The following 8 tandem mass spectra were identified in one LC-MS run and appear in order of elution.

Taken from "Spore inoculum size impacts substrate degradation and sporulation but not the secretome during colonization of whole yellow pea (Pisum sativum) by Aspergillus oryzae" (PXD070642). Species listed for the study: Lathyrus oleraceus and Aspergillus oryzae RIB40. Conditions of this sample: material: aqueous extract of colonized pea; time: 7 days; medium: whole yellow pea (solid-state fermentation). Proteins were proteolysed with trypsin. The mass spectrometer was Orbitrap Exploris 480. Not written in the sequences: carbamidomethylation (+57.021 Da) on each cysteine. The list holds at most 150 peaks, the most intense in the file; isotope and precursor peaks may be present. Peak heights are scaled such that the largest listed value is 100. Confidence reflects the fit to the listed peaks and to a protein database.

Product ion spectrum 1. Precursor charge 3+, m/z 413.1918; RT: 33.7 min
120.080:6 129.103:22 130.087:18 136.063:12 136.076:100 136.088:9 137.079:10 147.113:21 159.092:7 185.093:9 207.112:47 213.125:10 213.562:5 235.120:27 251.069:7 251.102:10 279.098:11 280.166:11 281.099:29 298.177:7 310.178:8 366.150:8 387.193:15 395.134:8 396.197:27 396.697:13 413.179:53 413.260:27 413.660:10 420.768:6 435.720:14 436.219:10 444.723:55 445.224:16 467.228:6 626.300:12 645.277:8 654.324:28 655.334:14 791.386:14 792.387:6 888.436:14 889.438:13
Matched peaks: 129.10 y1-18, 130.09 y1-17, 136.08 imm. Y, 137.08 imm. Y iso1, 147.11 y1, 159.09 imm. W, 207.11 a2, 235.12 int PH, 251.10 int YD-28, 279.10 int YD, 310.18 y2, 387.19 y6-18^2, 396.20 y6^2, 396.70 y6^2 iso1, 435.72 y7-18^2, 436.22 y7-18^2 iso1, 444.72 y7^2, 445.22 y7^2 iso1, 654.32 y5, 791.39 y6, 792.39 y6 iso1, 888.44 y7, 889.44 y7 iso1
Hits:
1. AYDPHTGWYK, near certain
Precursor mass error: -2.3 ppm

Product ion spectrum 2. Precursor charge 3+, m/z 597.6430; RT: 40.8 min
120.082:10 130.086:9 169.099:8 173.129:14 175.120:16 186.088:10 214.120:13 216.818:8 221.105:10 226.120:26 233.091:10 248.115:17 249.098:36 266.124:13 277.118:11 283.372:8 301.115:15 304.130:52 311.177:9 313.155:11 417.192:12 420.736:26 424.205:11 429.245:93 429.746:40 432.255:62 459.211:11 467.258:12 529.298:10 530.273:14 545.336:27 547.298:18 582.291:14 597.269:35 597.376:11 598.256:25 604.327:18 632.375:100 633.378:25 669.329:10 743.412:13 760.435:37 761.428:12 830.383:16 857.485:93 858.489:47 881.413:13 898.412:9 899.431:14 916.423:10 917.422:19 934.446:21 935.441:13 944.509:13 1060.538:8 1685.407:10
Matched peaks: 169.10 int PA, 175.12 y1, 186.09 int GQ, 226.12 int PQ, 248.12 b2-18, 249.10 b2-17, 266.12 b2, 301.12 int GQD, 417.19 b4-17, 420.74 y8-17^2, 424.21 b8^2, 429.25 y8^2, 429.75 y8^2 iso1, 432.26 y4, 459.21 b9-17^2, 467.26 int PALGQ, 529.30 b5-18, 530.27 y10^2, 545.34 y5, 547.30 b5, 582.29 int PALGQD, 604.33 b6, 632.38 y6, 633.38 y6 iso1, 743.41 y7-17, 760.44 y7, 830.38 b8-17, 857.49 y8, 858.49 y8 iso1, 916.42 b9-18, 917.42 b9-17, 934.45 b9, 944.51 y9
Hits:
1. QHPALGQDSPQSLGSLR, near certain
Precursor mass error: +0.0 ppm

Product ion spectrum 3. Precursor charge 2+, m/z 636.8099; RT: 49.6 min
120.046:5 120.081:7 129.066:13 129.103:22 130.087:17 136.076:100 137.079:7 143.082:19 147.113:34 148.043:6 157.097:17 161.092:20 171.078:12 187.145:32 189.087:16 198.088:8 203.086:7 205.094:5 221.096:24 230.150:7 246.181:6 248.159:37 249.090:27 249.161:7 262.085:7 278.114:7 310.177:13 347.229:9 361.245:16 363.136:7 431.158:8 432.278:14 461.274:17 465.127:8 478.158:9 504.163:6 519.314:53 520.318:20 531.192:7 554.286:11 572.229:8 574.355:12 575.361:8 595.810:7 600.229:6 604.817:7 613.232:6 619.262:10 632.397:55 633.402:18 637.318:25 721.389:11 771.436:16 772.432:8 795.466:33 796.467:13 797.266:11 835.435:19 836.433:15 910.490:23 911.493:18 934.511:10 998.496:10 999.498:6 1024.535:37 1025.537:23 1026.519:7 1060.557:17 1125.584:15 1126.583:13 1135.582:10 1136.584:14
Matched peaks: 120.05 a1, 129.10 y1-18, 130.09 y1-17, 136.08 imm. Y, 137.08 imm. Y iso1, 147.11 y1, 221.10 a2, 230.15 y2-18, 248.16 y2, 249.09 b2, 249.16 y2 iso1, 361.25 y3, 363.14 b3, 432.28 y4, 478.16 b4, 519.31 y5, 520.32 y5 iso1, 554.29 y10-18^2, 632.40 y6, 633.40 y6 iso1, 795.47 y7, 796.47 y7 iso1, 910.49 y8, 911.49 y8 iso1, 1024.54 y9, 1025.54 y9 iso1, 1125.58 y10, 1126.58 y10 iso1
Hits:
1. M(ox)TNDYISALTK, near certain
Precursor mass error: -1.2 ppm

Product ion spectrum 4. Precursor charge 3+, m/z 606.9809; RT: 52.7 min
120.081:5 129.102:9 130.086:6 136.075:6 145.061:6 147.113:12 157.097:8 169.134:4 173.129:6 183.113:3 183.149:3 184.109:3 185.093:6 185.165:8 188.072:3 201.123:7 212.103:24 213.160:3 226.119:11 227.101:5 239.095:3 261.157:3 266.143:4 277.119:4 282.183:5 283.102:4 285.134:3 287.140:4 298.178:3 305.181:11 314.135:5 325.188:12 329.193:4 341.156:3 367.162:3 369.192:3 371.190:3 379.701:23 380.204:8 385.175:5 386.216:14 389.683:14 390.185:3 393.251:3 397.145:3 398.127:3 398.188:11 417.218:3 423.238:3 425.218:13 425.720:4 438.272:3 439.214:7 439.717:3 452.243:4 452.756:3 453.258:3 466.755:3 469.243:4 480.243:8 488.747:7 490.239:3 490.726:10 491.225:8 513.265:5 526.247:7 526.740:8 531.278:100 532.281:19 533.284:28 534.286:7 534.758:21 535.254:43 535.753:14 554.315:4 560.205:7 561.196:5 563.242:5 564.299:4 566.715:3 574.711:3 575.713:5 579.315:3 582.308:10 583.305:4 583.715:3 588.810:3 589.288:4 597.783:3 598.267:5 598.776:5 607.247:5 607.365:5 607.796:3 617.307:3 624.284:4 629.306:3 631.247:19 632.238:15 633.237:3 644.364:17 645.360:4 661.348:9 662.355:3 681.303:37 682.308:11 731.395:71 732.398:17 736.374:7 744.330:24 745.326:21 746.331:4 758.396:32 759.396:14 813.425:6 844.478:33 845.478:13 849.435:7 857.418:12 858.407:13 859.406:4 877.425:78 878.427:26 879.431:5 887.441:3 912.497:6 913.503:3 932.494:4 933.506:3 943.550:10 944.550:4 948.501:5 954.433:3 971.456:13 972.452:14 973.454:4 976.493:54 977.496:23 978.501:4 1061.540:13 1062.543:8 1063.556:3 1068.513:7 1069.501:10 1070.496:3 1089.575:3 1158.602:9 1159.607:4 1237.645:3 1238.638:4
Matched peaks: 120.08 imm. F, 157.10 a2, 185.09 b2, 212.10 int GPG, 298.18 b3, 329.19 y3, 369.19 y4-17, 371.19 y7-17^2, 379.70 y7^2, 380.20 y7^2 iso1, 386.22 y4, 417.22 b8^2, 466.76 b9^2, 480.24 int PGPVE, 531.28 b10^2, 533.28 y5, 534.29 y5 iso1, 564.30 b5-18, 582.31 b5, 661.35 y6, 662.36 y6 iso1, 736.37 b7, 758.40 y7, 759.40 y7 iso1, 887.44 y8, 932.49 b9, 933.51 b9 iso1, 1061.54 b10, 1062.54 b10 iso1, 1158.60 b11, 1159.61 b11 iso1, 1237.65 y12, 1238.64 y12 iso1
Hits:
1. SPIFHPGPVEPQFGPGR, near certain
Precursor mass error: -0.2 ppm

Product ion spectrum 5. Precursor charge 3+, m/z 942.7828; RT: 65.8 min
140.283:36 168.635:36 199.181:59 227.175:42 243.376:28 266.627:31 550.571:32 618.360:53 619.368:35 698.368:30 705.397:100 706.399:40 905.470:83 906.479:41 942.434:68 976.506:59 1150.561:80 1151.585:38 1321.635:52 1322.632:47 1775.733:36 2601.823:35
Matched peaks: 199.18 a2, 227.18 b2, 618.36 y6, 619.37 y6 iso1, 698.37 b6, 705.40 y7, 706.40 y7 iso1, 905.47 y9, 906.48 y9 iso1, 976.51 y10, 1150.56 y12, 1321.64 y14, 1322.63 y14 iso1
Hits:
1. LLENLDAGM(ox)IGM(ox)NTGNSSAAESPFGGIK, very likely
Precursor mass error: +1.9 ppm

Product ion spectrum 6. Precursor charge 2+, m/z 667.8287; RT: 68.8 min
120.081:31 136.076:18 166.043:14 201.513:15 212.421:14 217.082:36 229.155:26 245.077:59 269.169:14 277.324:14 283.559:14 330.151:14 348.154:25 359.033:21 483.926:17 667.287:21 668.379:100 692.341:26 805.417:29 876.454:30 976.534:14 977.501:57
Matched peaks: 217.08 a2, 245.08 b2, 692.34 y6, 805.42 y7, 876.45 y8, 977.50 y9
Hits:
1. DEITAIGDLMEK, very likely
Precursor mass error: -0.5 ppm

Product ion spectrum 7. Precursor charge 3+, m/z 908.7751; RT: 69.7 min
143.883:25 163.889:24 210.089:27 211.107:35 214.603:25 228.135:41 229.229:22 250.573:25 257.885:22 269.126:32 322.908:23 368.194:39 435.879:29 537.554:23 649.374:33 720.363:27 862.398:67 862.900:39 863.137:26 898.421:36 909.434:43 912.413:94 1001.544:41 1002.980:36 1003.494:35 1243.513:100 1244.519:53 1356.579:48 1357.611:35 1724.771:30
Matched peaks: 211.11 b2-17, 228.14 b2, 269.13 int PGN, 368.19 int PGNV, 720.36 b6, 862.40 y16^2, 862.90 y16^2 iso1, 912.41 y8, 1001.54 b9, 1002.98 y19^2, 1243.51 y11, 1244.52 y11 iso1, 1356.58 y12
Hits:
1. VQYTEVPIAPGNVISDEPGFYEDGK, very likely
Precursor mass error: +2.5 ppm

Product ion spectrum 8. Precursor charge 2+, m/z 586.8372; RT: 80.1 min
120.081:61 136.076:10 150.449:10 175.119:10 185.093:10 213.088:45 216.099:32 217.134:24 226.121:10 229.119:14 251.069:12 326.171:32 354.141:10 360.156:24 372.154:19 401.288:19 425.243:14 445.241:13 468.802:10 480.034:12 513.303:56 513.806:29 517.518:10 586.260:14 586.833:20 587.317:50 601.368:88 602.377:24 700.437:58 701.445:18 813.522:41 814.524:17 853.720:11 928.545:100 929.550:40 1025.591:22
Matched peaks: 120.08 imm. F, 175.12 y1, 185.09 int PD-28, 213.09 int PD, 217.13 a2, 229.12 int DL, 326.17 int PDL, 360.16 b3, 401.29 y3, 425.24 int PDLV, 513.30 y9^2, 513.81 y9^2 iso1, 601.37 y5, 602.38 y5 iso1, 700.44 y6, 701.45 y6 iso1, 813.52 y7, 814.52 y7 iso1, 928.55 y8, 929.55 y8 iso1
Hits:
1. FPDLVAELLR, near certain
Precursor mass error: -0.2 ppm